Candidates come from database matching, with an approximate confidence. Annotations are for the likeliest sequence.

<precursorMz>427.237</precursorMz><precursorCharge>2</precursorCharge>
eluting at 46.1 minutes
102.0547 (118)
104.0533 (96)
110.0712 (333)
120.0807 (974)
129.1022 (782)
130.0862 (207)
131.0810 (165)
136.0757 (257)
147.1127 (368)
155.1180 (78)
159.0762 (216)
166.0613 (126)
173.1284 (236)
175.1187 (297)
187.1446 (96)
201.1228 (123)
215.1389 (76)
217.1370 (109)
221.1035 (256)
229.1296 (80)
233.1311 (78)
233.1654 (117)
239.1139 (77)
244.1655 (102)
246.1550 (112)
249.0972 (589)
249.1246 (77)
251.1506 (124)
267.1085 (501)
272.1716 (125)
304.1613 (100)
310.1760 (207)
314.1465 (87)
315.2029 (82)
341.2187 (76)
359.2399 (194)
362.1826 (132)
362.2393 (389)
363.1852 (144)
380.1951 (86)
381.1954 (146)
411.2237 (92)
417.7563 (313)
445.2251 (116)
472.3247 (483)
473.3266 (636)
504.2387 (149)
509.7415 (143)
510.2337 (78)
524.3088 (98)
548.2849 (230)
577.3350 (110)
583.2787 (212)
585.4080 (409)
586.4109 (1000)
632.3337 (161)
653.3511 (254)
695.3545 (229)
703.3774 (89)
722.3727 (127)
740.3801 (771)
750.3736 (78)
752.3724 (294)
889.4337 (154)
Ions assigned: imm E at 102.05, y1-H2O at 129.10, y1-NH3 at 130.09, imm Y at 136.08, y1 at 147.11, a2 at 173.13, b2 at 201.12, y2 at 310.18, y6-NH3++ at 362.18, y3 at 411.22, y4 at 524.31, y5 at 653.35, y6-H2O at 722.37, y6 at 740.38
Ranking:
1. LSELTYK (confidence 99%)
Elemental formula: C39H64N8O13
Explained intensity: 26%
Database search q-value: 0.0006
Measured neutral mass: 852.459 Da
Probably mixed in: EHILLAR (2+), giving y1 at 175.12, y2 at 246.16, b2 at 267.11, y3 at 359.24, b3 at 380.20, y4 at 472.32, y5 at 585.41

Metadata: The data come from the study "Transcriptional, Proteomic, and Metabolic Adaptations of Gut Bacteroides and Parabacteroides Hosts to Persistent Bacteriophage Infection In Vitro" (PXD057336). Proteolysis was carried out with trypsin. Recorded with HCD fragmentation (instrument: Orbitrap Exploris 480).